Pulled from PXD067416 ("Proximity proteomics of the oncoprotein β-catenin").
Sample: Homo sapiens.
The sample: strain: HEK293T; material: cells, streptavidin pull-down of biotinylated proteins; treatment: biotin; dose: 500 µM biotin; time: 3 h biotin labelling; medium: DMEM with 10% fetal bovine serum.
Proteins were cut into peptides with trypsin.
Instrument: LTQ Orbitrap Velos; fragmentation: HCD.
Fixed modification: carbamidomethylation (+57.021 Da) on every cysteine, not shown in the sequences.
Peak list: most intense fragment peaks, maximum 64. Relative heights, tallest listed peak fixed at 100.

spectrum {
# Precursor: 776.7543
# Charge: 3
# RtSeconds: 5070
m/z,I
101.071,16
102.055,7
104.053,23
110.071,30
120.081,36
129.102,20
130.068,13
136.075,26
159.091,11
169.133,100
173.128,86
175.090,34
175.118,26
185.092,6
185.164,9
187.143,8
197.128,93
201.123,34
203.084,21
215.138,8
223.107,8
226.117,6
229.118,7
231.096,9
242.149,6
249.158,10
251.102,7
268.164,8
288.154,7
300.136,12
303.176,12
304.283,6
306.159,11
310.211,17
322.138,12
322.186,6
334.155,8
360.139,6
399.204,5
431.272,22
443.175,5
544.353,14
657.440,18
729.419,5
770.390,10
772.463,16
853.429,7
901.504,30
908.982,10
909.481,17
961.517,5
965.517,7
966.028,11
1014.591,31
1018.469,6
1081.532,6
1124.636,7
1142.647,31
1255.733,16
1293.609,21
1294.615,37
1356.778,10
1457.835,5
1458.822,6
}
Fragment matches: immonium Q = 101.071, immonium E = 102.055, immonium M = 104.053, a2 = 175.090, y1 = 175.118, b2 = 203.084, APV internal = 268.164, b3 = 300.136, y2 = 303.176, PVI internal = 310.211, TEE internal = 360.139, b4 = 399.204, y3 = 431.272, y4 = 544.353, y5 = 657.440, y12++ = 729.419, y6 = 772.463, y7 = 901.504, y15++ = 908.982, y15++ iso1 = 909.481, y16++ = 965.517, y8 = 1014.591, y9-H2O = 1124.636, y9 = 1142.647, y10 = 1255.733, y11 = 1356.778, y12 = 1457.835
Peptide matches:
* MAPVITEETTLQLEDIIKQR, probability 99%
Monoisotopic mass: 2327.2406 Da
Mass error: +0.2 ppm
Bonds covered: 16 of 19
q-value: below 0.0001
Order not fixed by the main ion series: M1-A2, T6-E8